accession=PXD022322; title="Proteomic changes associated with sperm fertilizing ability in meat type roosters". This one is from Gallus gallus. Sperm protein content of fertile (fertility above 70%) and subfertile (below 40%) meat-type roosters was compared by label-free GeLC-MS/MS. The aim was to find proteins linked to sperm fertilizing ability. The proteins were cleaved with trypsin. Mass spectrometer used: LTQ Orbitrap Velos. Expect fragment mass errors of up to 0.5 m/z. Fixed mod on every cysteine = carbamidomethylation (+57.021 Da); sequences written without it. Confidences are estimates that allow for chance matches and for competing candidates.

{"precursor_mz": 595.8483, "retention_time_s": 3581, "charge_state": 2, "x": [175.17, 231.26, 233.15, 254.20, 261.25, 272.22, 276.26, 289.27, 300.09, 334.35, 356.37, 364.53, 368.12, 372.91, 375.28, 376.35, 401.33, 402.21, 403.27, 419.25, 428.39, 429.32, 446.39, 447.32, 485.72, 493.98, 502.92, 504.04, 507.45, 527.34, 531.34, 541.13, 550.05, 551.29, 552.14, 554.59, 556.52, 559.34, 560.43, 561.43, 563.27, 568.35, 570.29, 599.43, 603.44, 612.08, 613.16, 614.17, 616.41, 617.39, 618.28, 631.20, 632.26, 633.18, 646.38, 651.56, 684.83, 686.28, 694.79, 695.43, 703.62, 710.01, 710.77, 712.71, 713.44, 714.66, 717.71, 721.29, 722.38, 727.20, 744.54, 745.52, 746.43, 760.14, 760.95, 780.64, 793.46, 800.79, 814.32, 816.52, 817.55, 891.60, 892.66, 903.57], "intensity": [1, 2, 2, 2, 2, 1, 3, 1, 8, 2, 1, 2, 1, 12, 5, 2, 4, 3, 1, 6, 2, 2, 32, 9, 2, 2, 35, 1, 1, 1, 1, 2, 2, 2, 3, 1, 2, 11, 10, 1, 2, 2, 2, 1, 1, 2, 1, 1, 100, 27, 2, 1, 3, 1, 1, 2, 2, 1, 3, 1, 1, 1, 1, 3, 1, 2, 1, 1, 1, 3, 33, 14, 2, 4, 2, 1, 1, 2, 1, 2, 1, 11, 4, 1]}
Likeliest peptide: ADLFKGIASLR
Confidence: near certain
Mods: none
Chemical formula: C54H91N15O15
Precursor error: +0.1 ppm
Neutral mass: 1189.682 Da
Order taken from the database: A1-D2, S9-R11
Fragment annotation: 616.41 is y6, 502.92 is y9^2+, 744.54 is y7, 446.39 is y4, 617.39 is y6 13C, 745.52 is b7, 372.91 is y7^2+, 559.34 is y5, 891.60 is y8, 447.32 is b4, 419.25 is a4, 375.28 is y3, 892.66 is y8 13C, 632.26 is b6, 816.52 is b8, 746.43 is b7 13C, 428.39 is y4-18, 493.98 is y9-18^2+, 817.55 is b8 13C, 633.18 is b6 13C